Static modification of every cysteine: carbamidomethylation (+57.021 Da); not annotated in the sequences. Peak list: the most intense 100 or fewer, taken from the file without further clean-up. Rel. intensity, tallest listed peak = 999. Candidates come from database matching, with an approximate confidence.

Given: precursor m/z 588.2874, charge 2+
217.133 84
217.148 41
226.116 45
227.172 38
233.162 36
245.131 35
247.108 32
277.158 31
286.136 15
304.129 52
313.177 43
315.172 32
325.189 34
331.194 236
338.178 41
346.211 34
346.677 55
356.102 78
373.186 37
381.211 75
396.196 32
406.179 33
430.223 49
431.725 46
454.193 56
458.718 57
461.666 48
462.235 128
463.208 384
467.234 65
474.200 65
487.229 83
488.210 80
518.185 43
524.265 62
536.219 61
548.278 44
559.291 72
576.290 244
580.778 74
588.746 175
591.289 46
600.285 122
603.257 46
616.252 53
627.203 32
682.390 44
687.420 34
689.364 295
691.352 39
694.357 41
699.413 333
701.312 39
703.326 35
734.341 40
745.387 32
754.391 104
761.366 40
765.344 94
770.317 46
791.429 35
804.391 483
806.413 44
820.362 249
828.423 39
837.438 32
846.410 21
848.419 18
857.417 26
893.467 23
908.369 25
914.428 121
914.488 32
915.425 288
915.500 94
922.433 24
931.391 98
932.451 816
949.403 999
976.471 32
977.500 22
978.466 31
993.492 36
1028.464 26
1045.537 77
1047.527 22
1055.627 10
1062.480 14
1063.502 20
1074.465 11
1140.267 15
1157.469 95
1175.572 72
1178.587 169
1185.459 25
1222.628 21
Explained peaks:
406.179: y3
463.208: y4
576.290: y5
820.362: y7
949.403: y8
1062.480: y9
227.172: b2
600.285: b5
931.391: y8-H2O
1175.572: precursor
Best hit: LIEDEIGACR
Est. probability: 99%
Error: -4.2 ppm
Matched intensity: 26%
Backbone bonds with an ion: 6 of 9
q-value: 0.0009
Taxon: Mus musculus
Measured neutral mass: 1174.560 Da
Order taken from the database: D4-E5, A8-R10

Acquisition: Sample: Mus musculus. Sample details: material: sperm from caudal epididymis; time: 8 weeks old; multiplexed genotypes: Tmem232 knockout and wild type. Enzymatic digestion was performed using trypsin. Acquired on timsTOF Pro. The peak lists were processed by MaxQuant, which moves fragments of known charge to their 1+ m/z.